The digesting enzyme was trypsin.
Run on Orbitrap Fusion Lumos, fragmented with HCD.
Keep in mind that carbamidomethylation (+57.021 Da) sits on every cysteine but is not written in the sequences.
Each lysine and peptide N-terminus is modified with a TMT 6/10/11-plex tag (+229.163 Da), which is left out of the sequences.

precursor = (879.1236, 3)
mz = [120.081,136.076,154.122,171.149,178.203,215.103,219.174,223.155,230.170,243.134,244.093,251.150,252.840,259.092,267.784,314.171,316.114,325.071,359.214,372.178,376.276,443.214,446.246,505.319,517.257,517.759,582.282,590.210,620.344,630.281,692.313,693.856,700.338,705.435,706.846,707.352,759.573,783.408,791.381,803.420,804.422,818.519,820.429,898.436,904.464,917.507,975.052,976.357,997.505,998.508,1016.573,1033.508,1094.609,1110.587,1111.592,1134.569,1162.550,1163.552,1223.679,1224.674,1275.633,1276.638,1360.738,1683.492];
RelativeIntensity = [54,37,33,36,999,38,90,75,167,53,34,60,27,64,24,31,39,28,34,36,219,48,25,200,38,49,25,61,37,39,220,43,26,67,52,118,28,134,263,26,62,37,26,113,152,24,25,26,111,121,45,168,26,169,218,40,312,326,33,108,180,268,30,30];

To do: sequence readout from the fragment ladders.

With a charge of 3+, the precursor at m/z 879.1236 amounts to 2634.349 Da as a neutral molecule.

Series: y; read from: C-terminus; start: water plus a proton (19.018):
y1 376.276: +357.258 = K(+229.16)
y2 505.319: +129.043 = E
y3 620.344: +115.025 = D
y4 783.408: +163.064 = Y
y5 898.436: +115.028 = D
y6 997.505: +99.069 = V
y7 1110.587: +113.082 = L/I
y8 1223.679: +113.092 = L/I
y9 1360.738: +137.059 = H
From the last y ion to the intact peptide (MH+): 1274.62 = an unassigned stretch

Beginning at a proton (1.007), read the b ions from the N-terminus:
b1 359.214: +358.207 = E with the terminal +229.16
b2 446.246: +87.032 = S
b4 692.313: +246.067 = a gap that may be D + M (this step gives no order)
b5 791.381: +99.068 = V
b6 904.464: +113.083 = L/I
b7 1033.508: +129.044 = E
b8 1162.550: +129.042 = E
b9 1275.633: +113.083 = L/I

That gives ES{246.067}VLEELHLLVDYDEK; these steps do not settle the rest. L stands for leucine or isoleucine, which have the same mass.

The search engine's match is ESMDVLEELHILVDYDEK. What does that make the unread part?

The gap of 246.067 is MD, calculated 246.067.
Peptide mass: 2634.350 Da (calculated).

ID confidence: 99%
Peak annotations:
- 136.08: Imm-Y
- 230.17: intact tag
- 359.21: b1
- 372.18: LEE internal
- 376.28: y1
- 446.25: b2
- 505.32: y2
- 620.34: y3
- 692.31: b4
- 706.85: b10^2
- 783.41: y4
- 791.38: b5
- 898.44: y5
- 904.46: b6
- 997.51: y6
- 998.51: y6+i
- 1033.51: b7
- 1110.59: y7
- 1111.59: y7+i
- 1162.55: b8
- 1163.55: b8+i
- 1223.68: y8
- 1275.63: b9
- 1276.64: b9+i
- 1360.74: y9